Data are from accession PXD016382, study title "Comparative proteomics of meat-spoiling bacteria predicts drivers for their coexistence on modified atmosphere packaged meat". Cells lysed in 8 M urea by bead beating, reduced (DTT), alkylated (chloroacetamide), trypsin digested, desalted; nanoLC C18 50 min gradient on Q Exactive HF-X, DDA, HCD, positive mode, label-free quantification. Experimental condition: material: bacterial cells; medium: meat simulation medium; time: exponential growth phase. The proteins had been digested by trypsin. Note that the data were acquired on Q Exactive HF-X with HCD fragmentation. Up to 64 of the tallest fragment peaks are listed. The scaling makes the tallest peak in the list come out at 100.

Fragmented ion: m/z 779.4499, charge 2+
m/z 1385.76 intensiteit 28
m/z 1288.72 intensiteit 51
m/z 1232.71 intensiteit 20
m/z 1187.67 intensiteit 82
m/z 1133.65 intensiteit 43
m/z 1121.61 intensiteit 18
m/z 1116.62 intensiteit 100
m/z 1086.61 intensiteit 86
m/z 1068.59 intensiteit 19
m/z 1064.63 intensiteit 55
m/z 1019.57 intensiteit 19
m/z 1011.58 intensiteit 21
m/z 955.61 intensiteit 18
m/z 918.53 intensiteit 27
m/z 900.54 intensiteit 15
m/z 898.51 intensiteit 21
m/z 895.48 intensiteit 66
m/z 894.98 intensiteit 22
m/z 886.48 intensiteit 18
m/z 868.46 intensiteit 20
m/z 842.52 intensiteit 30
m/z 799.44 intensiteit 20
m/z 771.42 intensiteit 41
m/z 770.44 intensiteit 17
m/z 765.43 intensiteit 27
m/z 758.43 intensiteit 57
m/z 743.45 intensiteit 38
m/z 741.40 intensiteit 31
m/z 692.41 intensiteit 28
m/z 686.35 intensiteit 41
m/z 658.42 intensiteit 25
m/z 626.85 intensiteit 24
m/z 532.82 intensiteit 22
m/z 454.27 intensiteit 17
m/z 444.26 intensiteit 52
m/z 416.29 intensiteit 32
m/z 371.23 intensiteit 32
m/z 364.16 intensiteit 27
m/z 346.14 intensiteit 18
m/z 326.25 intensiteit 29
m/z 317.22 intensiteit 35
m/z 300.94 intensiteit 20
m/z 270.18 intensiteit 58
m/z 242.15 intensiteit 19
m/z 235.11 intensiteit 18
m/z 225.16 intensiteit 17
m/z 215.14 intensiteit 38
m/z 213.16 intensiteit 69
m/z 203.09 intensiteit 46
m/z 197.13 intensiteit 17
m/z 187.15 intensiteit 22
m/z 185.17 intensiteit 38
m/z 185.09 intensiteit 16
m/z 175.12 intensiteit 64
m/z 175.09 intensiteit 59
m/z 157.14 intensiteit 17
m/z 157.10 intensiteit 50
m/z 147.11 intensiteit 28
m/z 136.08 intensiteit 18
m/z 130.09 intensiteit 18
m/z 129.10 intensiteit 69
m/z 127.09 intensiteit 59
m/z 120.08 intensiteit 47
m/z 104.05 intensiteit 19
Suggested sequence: GVLTTGT[+27.9949]EIEIVGLK (90%)
Elemental formula: C69H120N16O24
Calculated mass: 1556.8661 Da
Mass error: +12.3 ppm
Share of listed intensity explained: 29%
Measured neutral mass: 1556.885 Da
Order not shown by the fragments: G1-V2, G6-T7, E8-I9, E10-I11, G13-L14
Fragment annotation:
| m/z | ion |
|---|---|
| 129.10 | a2 |
| 130.09 | y1-NH3 |
| 147.11 | y1 |
| 157.10 | b2 |
| 270.18 | b3 |
| 317.22 | y3 |
| 371.23 | b4 |
| 416.29 | y4 |
| 454.27 | b5-H2O |
| 658.42 | y6 |
| 770.44 | parent-H2O(2+) |
| 900.54 | y8 |
| 1011.58 | y9-H2O |
| 1086.61 | y10 |
| 1187.67 | y11 |
| 1288.72 | y12 |